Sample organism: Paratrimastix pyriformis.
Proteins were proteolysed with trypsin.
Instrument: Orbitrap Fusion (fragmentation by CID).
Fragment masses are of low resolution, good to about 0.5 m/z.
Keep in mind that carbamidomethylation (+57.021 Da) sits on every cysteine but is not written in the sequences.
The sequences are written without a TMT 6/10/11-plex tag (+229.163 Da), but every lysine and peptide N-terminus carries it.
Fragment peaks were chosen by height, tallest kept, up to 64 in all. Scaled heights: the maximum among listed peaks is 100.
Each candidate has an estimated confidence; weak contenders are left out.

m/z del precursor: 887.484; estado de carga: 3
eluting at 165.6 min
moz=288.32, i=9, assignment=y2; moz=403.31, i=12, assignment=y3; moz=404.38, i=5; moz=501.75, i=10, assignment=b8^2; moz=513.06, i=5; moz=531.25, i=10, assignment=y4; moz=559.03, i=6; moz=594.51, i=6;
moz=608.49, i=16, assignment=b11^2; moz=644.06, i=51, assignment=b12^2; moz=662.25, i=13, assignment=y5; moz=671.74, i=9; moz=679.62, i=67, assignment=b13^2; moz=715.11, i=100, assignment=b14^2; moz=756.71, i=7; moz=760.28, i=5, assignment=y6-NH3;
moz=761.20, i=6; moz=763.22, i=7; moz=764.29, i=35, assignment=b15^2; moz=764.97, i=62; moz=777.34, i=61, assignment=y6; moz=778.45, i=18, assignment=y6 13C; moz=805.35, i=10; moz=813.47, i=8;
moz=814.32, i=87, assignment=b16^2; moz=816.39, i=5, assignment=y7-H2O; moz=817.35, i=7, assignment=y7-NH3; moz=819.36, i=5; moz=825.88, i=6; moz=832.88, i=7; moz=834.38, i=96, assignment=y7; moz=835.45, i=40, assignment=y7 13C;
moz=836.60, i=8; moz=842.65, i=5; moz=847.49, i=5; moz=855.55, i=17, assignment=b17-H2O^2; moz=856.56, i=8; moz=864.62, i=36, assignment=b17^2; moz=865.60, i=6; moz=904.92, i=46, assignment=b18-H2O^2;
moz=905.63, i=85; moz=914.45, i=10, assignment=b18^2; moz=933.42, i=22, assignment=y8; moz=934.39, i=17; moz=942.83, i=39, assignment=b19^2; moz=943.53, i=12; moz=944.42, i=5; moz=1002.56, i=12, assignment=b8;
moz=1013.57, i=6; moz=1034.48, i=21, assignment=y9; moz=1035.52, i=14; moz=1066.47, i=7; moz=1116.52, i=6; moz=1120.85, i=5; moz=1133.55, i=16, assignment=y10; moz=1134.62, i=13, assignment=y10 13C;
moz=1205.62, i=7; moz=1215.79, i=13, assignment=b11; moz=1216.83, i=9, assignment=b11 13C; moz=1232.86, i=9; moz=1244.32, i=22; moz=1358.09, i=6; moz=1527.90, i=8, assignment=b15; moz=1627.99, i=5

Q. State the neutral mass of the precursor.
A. 2659.430 Da, calculated as (m/z − 1.00728) × 3.

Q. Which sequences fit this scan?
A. M(ox)TLGLGAIGGVAAAVVTVGDMQDIR - high

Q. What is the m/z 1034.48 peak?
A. m/z 1034.48: y9, the last 9 residues (TVGDMQDIR), charge 1+.